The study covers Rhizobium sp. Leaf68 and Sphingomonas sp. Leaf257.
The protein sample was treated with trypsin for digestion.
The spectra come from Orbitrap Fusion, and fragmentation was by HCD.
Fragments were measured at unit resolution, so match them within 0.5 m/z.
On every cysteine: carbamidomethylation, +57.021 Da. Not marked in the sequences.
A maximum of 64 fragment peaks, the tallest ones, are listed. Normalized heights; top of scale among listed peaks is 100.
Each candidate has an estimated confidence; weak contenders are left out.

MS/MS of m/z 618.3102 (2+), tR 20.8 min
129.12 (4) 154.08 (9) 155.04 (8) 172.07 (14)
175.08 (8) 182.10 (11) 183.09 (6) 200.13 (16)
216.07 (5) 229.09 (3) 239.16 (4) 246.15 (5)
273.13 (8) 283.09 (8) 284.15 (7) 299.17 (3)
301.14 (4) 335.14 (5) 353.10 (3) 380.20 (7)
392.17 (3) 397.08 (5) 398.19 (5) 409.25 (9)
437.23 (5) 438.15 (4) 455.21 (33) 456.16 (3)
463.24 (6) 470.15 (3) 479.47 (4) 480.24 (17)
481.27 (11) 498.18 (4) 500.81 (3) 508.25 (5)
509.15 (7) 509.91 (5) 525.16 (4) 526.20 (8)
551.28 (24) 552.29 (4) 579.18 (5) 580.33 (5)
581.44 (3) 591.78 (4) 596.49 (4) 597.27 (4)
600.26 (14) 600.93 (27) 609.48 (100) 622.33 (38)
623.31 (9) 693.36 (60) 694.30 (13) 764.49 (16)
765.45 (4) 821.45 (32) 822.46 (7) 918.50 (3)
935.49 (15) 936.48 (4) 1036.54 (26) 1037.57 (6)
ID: QATNGAAAAAYAR
Confidence in the match: confident, 99%
Modified residues: none; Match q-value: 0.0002; Protein: TonB-dependent receptor (N4G62_11875, A0ABU5LS01); Residues: 299-311; Residues the ladder does not order: Q1-A2
Peak identities: 172.07 a2, 175.08 y1, 182.10 b2-H2O, 200.13 b2, 229.09 y2-NH3, 246.15 y2, 273.13 a3, 283.09 b3-H2O, 301.14 b3, 392.17 y3-NH3, 398.19 b4-NH3, 409.25 y3, 455.21 b5-NH3, 456.16 b5-NH3+i, 463.24 y4-NH3, 480.24 y4, 526.20 b6-NH3, 551.28 y5, 552.29 y5+i, 609.48 precursor-H2O^2, 622.33 y6, 623.31 y6+i, 693.36 y7, 694.30 y7+i, 764.49 y8, 765.45 y8+i, 821.45 y9, 822.46 y9+i, 918.50 y10-NH3, 935.49 y10, 936.48 y10+i, 1036.54 y11, 1037.57 y11+i